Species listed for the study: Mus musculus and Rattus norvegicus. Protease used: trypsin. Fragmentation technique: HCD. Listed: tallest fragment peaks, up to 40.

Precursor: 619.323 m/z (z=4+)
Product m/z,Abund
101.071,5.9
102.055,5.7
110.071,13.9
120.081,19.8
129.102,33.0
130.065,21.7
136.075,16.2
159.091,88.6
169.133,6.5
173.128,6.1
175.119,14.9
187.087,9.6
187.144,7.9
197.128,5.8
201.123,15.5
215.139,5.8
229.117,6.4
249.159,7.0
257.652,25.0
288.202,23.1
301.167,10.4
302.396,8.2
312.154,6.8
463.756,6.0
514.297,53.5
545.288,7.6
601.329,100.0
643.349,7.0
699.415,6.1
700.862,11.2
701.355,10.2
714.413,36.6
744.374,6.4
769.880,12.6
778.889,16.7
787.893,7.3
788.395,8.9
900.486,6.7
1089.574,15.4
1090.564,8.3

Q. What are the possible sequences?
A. KIEAFLSHYPVDSSWISPELR, 99%

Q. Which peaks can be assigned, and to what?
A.
601.329 → y5
159.091 → imm. W
514.297 → y4
714.413 → y6
257.652 → y4++
288.202 → y2
120.081 → imm. F
778.889 → b14-H2O++
136.075 → imm. Y
201.123 → int. LS
1089.574 → b9
175.119 → y1
110.071 → imm. H
700.862 → b12++
301.167 → y5++
701.355 → b12++ 13C
788.395 → b14++ 13C
1090.564 → b9 13C
545.288 → b9++
787.893 → b14++
643.349 → b11++
312.154 → int. PVD
900.486 → y7
169.133 → int. PV-CO
744.374 → b13++
173.128 → int. LS-CO
463.756 → b8++
197.128 → int. PV
102.055 → imm. E

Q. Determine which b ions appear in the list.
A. b8, b9, b11, b12, b13 and b14.